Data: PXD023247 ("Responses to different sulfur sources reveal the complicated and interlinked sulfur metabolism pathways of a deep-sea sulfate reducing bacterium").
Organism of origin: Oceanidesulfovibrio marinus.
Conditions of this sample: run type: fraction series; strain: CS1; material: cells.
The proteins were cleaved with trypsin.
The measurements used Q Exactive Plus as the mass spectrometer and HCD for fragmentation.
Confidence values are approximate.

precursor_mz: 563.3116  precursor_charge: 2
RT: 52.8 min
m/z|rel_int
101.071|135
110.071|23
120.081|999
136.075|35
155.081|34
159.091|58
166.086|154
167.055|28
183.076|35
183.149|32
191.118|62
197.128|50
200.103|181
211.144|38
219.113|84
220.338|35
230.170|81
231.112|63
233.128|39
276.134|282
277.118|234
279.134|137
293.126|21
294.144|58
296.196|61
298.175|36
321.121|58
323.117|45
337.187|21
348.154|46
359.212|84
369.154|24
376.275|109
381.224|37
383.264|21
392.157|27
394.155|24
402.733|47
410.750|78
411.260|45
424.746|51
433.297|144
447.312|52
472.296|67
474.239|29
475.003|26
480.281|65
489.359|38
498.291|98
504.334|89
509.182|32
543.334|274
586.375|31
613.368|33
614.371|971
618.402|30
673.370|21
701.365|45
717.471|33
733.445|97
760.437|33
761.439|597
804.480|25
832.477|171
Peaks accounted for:
166.086 y1
294.144 y2
359.212 b1
472.296 b2
543.334 b3
614.371 b4
761.439 b5
832.477 b6
276.134 y2-H2O
277.118 y2-NH3
348.154 y3-NH3
586.375 a4
733.445 a5
804.480 a6
191.118 int AF-CO
200.103 int AQ
219.113 int AF
101.071 immonium Q
120.081 immonium F
230.170 cleaved tag
Best match: [TMT6plex]-ELAAFAQF [0.99]
Backbone bonds with an ion: 7 of 7
Protein: ATP synthase subunit alpha (atpA, A0A6P1ZNI9)
Position in protein: 391-398